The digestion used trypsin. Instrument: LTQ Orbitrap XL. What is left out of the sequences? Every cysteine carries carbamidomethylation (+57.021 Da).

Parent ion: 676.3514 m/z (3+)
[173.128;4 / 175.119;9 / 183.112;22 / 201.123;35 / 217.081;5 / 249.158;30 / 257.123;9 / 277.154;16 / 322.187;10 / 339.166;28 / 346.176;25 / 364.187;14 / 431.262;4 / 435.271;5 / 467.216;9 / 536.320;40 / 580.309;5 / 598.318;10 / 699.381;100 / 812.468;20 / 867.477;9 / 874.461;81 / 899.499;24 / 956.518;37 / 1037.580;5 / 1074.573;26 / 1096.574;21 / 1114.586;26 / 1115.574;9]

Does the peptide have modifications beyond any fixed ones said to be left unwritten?
No, nothing to report.

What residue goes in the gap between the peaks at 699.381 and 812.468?
The gap equals 113.087 and corresponds to leucine or isoleucine (L/I), which has a residue mass of 113.084.

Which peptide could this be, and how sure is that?
EVQQLSEVGTGSLYTLFR, probability 0.99

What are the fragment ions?
175.119 is y1+; 201.123 is a2+; 217.081 is internal SE; 249.158 is internal LY-CO; 257.123 is internal QQ; 277.154 is internal LY; 322.187 is y2+; 339.166 is b3-H2O+; 346.176 is internal SLY-H2O; 364.187 is internal SLY; 435.271 is y3+; 536.320 is y4+; 580.309 is b5-H2O+; 598.318 is b5+; 699.381 is y5+; 812.468 is y6+; 899.499 is y7+; 956.518 is y8+; 1096.574 is y10-H2O+; 1114.586 is y10+

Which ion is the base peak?
The ion y5+ accounts for m/z 699.381: the last 5 residues (YTLFR), charge 1+.